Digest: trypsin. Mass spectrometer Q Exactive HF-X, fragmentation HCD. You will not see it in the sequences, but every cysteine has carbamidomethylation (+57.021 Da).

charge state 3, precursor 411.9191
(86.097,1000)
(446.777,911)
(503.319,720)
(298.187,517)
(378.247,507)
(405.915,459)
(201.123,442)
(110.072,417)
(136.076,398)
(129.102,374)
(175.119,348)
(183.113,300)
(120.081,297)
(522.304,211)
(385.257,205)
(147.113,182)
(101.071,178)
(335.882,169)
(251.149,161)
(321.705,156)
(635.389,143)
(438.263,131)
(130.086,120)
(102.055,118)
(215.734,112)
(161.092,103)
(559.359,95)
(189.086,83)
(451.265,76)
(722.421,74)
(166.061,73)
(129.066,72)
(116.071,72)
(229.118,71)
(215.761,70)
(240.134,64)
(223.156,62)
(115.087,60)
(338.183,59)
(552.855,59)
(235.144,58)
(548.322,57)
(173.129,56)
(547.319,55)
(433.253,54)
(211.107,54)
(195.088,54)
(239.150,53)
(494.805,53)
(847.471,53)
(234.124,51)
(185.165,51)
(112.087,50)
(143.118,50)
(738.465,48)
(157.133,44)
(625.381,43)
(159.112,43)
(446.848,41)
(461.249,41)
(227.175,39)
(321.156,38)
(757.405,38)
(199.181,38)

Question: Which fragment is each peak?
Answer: 175.119 y1 | 385.257 y3 | 321.705 y5^2+ | 378.247 y6^2+ | 446.777 y7^2+ | 298.187 y7^3+ | 503.319 y8^2+ | 335.882 y8^3+ | 552.855 y9^2+ | 229.118 b2 | 240.134 b4^2+ | 625.381 y5-NH3 | 738.465 y6-NH3 | 438.263 y7-NH3^2+ | 494.805 y8-NH3^2+ | 211.107 b2-H2O | 461.249 b4-H2O | 102.055 a1 | 201.123 a2 | 405.915 prec-H2O^3+ | 223.156 int IH-CO | 251.149 int IH | 86.097 L/I immonium | 110.072 H immonium | 112.087 R-NH3 immonium

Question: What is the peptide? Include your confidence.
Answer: EVIHLTRPLR, very high, 99%